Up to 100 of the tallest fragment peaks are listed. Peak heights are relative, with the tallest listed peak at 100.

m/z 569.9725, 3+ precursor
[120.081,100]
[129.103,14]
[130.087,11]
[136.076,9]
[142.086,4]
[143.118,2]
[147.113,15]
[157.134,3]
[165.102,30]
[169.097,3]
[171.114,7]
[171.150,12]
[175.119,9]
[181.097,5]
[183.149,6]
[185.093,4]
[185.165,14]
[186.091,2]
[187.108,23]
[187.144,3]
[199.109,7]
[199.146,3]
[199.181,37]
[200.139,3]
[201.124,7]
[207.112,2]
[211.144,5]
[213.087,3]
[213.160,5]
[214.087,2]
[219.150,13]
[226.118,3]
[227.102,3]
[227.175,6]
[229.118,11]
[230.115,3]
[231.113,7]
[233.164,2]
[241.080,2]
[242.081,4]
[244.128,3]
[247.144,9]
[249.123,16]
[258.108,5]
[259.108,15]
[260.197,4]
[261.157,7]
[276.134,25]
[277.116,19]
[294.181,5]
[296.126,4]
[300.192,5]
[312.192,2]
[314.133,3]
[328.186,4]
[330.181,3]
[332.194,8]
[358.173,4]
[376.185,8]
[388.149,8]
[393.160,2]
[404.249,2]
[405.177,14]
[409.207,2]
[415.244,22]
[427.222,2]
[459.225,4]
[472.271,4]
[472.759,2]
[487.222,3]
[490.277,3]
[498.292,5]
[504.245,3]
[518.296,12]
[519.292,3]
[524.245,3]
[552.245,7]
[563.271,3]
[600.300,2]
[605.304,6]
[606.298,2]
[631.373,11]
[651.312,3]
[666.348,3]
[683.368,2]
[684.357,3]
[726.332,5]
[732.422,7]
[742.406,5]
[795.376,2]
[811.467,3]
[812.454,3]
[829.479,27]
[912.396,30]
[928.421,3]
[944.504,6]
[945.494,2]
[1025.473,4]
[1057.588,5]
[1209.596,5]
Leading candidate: FQEFVLDPTLK(cm)ANK, more likely than not, 75%
Ions assigned: {"120.081": "immonium F", "129.103": "y1-H2O+", "130.087": "y1-NH3+", "147.113": "y1+", "244.128": "y2-NH3+", "259.108": "b2-NH3+", "261.157": "y2+", "276.134": "b2+", "294.181": "internal-PTL-H2O", "296.126": "internal-DPT-H2O", "312.192": "internal-PTL", "314.133": "internal-DPT", "328.186": "internal-VLD", "332.194": "y3+", "358.173": "internal-EFV-H2O", "376.185": "internal-EFV", "388.149": "b3-NH3+", "405.177": "b3+", "415.244": "y7++", "472.759": "y8++", "498.292": "internal-PTLK(cm)", "504.245": "internal-QEFV", "518.296": "y4+", "552.245": "b4+", "631.373": "y5+", "651.312": "b5+", "683.368": "internal-PTLK(cm)AN", "732.422": "y6+", "811.467": "y7-H2O+", "812.454": "y7-NH3+", "829.479": "y7+", "944.504": "y8+", "1057.588": "y9+"}

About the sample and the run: The study's record names Caenorhabditis elegans and Homo sapiens. Digested with trypsin. The measurements used Q Exactive HF as the mass spectrometer and HCD for fragmentation.